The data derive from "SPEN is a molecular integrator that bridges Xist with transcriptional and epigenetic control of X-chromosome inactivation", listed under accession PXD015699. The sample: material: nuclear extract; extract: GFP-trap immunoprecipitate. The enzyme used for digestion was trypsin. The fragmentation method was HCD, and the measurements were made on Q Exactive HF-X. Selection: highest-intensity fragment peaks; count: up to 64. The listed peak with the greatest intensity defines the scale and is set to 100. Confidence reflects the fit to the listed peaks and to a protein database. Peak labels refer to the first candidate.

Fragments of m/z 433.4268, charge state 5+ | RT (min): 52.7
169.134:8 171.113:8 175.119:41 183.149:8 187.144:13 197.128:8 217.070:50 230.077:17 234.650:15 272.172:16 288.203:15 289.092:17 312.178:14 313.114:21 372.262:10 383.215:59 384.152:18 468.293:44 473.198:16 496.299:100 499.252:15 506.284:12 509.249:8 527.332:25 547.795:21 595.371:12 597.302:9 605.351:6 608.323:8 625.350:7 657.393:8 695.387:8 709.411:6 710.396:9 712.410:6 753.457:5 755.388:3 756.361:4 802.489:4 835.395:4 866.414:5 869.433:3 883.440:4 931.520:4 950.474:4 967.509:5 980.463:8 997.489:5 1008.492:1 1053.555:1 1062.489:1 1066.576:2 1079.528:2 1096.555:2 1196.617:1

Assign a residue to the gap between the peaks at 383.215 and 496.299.
gap=113.084; residue=leucine or isoleucine (L/I); residue mass=113.084

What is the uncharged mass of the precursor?
By the relation M = (m/z − 1.00728) × 5, M is 2162.098 Da.

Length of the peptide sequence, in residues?
The peptide is 20 residues long.

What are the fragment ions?
y1 (175.119), y2 (312.178), y3 (383.215), y4 (496.299), y5 (595.371), y6 (709.411), y9 (967.509), y10 (1066.576), b2 (230.077), b5 (473.198), b9 (950.474), b11 (1196.617), b3-18 (313.114), b4-18 (384.152), b10-18 (1079.528), int(AV) (171.113)

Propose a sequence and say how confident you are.
NDTAAVQLHFVSGNNVLAHR
Probability: 99%

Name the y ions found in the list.
y1, y2, y3, y4, y5, y6, y9 and y10.

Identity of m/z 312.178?
At m/z 312.178 the ion is y2, which denotes the last 2 residues (HR), charge 1+.

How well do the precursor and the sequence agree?
Referenced to the computed m/z of 433.4269, the error is -0.2 ppm.